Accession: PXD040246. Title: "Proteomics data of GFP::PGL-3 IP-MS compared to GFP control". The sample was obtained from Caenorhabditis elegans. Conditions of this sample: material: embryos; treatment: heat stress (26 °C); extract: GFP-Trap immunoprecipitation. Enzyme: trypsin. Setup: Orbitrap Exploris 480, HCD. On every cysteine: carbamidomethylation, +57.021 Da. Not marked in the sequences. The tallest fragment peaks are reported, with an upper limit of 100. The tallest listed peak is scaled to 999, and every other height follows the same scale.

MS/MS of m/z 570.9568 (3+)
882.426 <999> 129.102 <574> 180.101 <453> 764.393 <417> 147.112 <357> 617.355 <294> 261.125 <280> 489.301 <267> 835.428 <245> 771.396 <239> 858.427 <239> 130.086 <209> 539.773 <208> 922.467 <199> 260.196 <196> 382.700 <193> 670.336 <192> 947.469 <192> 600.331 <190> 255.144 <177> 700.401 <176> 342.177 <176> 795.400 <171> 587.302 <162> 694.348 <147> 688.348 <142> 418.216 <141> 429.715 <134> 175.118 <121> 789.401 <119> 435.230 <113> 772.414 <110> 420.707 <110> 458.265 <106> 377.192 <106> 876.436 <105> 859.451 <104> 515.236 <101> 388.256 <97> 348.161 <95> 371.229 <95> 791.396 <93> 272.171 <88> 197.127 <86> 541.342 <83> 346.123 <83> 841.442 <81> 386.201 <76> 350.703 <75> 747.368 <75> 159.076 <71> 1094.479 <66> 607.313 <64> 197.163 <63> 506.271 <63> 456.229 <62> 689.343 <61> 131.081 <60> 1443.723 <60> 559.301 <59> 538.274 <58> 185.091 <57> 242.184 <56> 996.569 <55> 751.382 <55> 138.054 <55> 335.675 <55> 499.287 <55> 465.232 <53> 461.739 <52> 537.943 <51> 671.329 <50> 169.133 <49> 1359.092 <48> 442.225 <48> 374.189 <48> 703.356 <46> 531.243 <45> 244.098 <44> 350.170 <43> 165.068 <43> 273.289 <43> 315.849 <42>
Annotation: 129.102 y1-18, 764.393 y6, 147.112 y1, 617.355 y5, 489.301 y4, 835.428 y7, 771.396 b7-18, 858.427 b8-18, 130.086 y1-17, 922.467 y8, 260.196 y2, 382.700 y6^2+, 670.336 b6-18, 947.469 b9, 600.331 y5-17, 700.401 y6-64, 587.302 b5, 688.348 b6, 418.216 y7^2+, 429.715 b8-18^2+, 789.401 b7, 458.265 b4, 876.436 b8, 388.256 y3, 371.229 y3-17, 346.123 int(SEE), 386.201 b7-18^2+, 350.703 y6-64^2+, 747.368 y6-17, 159.076 int(SA), 131.081 int(SA-28), 242.184 b2, 335.675 b6-18^2+, 465.232 b9-18^2+, 461.739 y8^2+, 671.329 b6-17, 374.189 y6-17^2+
Top hit: KISEETTSAM[Oxidation]QTQLK
Conf.: firm, 99%
Modified residues: oxidation on M10
Chemical formula: C70H123N19O28S
Calculated monoisotopic mass: 1709.8506 Da
Mass error: -1.2 ppm
Share of listed intensity explained: 54%
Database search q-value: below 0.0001
Precursor neutral mass: 1709.849 Da